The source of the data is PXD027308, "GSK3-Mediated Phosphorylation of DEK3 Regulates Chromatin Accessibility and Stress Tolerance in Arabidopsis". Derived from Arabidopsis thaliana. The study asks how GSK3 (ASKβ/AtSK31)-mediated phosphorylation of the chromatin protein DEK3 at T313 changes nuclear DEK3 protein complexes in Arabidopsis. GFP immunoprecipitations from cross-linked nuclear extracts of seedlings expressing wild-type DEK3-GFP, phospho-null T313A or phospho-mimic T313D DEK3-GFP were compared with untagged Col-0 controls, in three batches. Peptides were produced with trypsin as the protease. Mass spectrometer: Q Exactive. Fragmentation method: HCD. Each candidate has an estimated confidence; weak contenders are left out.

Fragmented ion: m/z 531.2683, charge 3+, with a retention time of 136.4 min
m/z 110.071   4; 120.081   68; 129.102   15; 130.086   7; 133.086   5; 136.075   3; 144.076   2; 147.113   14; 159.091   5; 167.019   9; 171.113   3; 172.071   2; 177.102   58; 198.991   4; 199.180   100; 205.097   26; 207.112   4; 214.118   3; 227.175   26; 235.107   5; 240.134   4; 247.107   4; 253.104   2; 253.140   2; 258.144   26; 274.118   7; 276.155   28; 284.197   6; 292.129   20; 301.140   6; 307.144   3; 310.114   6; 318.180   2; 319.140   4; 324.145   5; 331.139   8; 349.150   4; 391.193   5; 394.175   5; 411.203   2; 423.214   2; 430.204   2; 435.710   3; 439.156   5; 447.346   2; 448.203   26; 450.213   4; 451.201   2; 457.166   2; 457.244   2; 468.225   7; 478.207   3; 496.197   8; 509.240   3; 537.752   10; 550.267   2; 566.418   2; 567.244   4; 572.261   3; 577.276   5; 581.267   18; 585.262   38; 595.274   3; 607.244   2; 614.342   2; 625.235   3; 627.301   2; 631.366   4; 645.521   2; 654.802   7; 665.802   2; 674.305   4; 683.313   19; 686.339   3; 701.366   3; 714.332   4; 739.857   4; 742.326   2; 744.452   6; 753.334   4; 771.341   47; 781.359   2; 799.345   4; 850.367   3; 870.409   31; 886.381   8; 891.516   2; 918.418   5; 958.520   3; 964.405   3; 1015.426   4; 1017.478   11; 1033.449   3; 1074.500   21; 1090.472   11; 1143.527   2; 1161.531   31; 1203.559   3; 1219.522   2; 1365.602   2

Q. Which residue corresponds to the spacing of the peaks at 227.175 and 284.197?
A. Gap of 57.022 observed, consistent with residue mass 57.021 for glycine (G).

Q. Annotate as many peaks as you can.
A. y1 at 147.113, y2 at 276.155, y4 at 448.203, y5 at 585.262, y6 at 771.341, y7 at 870.409, y7 2+ at 435.710, y8 at 1017.478, y8 2+ at 509.240, y9 at 1074.500, y9 2+ at 537.752, y10 at 1161.531, y10 2+ at 581.267, y11 2+ at 654.802, y12 2+ at 683.313, y13 2+ at 739.857, b2 at 227.175, b3 at 284.197, y1-H2O at 129.102, y1-NH3 at 130.086, y2-H2O at 258.144, y6-H2O at 753.334, y10-H2O at 1143.527, y10-H2O 2+ at 572.261, y12-H2O 2+ at 674.305, a2 at 199.180, int(LG) at 171.113, int(GF-CO) at 177.102, int(GF) at 205.097, int(FS-CO) at 207.112, int(FS) at 235.107, int(GFS-H2O) at 274.118, int(GFS) at 292.129, int(HGD) at 310.114, int(LGF) at 318.180, int(WH) at 324.145, int(GFSG) at 349.150, int(VWH) at 423.214, int(HGDE) at 439.156, int(WHGD) at 496.197, H immonium at 110.071, F immonium at 120.081, W immonium at 159.091

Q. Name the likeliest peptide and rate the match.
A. ILGFSGFVWHGDEK (0.99)

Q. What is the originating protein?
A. DEK domain-containing chromatin-associated protein 3 (DEK3, Q9SUA1), residues 392 to 405; number of other genes with the same peptide: 4.

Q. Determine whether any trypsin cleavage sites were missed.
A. Zero missed sites.